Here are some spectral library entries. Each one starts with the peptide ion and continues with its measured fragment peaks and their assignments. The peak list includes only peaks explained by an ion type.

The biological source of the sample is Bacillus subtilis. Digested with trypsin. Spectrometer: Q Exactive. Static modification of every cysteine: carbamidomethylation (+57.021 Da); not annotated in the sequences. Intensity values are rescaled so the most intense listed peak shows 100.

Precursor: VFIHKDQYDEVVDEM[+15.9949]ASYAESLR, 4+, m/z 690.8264
mz:101.071 ab:10 imm(Q)
mz:102.055 ab:26 imm(E)
mz:110.072 ab:10 imm(H)
mz:120.081 ab:34 imm(F)
mz:136.075 ab:91 imm(Y)
mz:175.118 ab:29 y1
mz:201.123 ab:25 internal SL
mz:219.147 ab:12 a2
mz:229.116 ab:30 internal EV
mz:245.077 ab:19 internal DE
mz:247.142 ab:10 b2
mz:374.100 ab:9 internal DEM[+15.9949]-H2O
mz:375.235 ab:30 y3
mz:392.111 ab:21 internal DEM[+15.9949]
mz:504.272 ab:44 y4
mz:575.310 ab:100 y5
mz:638.299 ab:27 b10²⁺
mz:687.830 ab:62 b11²⁺
mz:737.360 ab:25 b12²⁺
mz:738.368 ab:96 y6
mz:794.891 ab:40 b13²⁺
mz:825.407 ab:83 y7
mz:859.397 ab:38 b14²⁺
mz:896.453 ab:51 y8
Assignment confidence: confident